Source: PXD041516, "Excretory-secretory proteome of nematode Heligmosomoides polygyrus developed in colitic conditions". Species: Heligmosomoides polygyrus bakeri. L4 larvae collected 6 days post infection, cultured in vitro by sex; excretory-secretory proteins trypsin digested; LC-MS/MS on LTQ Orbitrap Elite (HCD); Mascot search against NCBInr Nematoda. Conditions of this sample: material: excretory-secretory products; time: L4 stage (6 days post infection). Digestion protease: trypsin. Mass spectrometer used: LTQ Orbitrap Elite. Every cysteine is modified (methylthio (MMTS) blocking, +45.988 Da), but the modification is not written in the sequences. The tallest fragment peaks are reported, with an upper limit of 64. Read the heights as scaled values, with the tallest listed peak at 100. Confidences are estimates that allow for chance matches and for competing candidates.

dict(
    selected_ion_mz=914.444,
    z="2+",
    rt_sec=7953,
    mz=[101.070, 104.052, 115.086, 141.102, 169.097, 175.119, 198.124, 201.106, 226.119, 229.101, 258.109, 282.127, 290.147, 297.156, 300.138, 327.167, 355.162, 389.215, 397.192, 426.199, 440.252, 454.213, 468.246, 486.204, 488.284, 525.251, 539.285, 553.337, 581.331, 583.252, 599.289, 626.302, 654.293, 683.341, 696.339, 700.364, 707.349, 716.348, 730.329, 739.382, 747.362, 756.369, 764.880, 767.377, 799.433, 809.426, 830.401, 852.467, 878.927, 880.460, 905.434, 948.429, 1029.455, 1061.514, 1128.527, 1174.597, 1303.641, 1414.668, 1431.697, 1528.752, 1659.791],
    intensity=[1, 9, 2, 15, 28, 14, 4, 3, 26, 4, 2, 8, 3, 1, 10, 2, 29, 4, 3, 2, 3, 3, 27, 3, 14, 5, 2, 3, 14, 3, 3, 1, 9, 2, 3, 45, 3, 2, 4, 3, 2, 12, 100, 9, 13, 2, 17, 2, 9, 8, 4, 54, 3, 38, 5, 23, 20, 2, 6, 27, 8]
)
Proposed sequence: APMPQELICVPDVVDR
Confidence: 0.99
Modified residues: only the fixed ones
Molecular formula: C78H130N20O24S3
Bond coverage: 14 of 15
Observed mass: 1826.873 Da
Peptide ends: one end was not made by the enzyme
Order not fixed by the main ion series: P11-D12
Ion assignments: 175.12 y1, 290.15 y2, 389.22 y3, 488.28 y4, 700.36 y6, 799.43 y7, 948.43 y8, 1061.51 y9, 1174.60 y10, 1303.64 y11, 1431.70 y12, 716.35 y12^2+, 1528.75 y13, 764.88 y13^2+, 1659.79 y14, 830.40 y14^2+, 878.93 y15^2+, 169.10 b2, 300.14 b3, 397.19 b4, 525.25 b5, 654.29 b6, 767.38 b7, 880.46 b8, 1029.46 b9, 1128.53 b10, 683.34 y6-NH3, 1414.67 y12-NH3, 707.35 y12-H2O^2+, 756.37 y13-NH3^2+, 282.13 b3-H2O, 141.10 a2, 626.30 a6, 739.38 a7, 852.47 a8, 905.43 prec-H2O^2+, 198.12 internal-PQ-CO, 201.11 internal-PM-CO, 226.12 internal-PQ, 229.10 internal-PM, 258.11 internal-QE, 355.16 internal-PQE, 454.21 internal-PMPQ, 468.25 internal-PQEL, 486.20 internal-MPQE, 581.33 internal-PQELI, 583.25 internal-PMPQE, 696.34 internal-PMPQEL, 730.33 internal-PQELIC, 101.07 imm Q, 104.05 imm M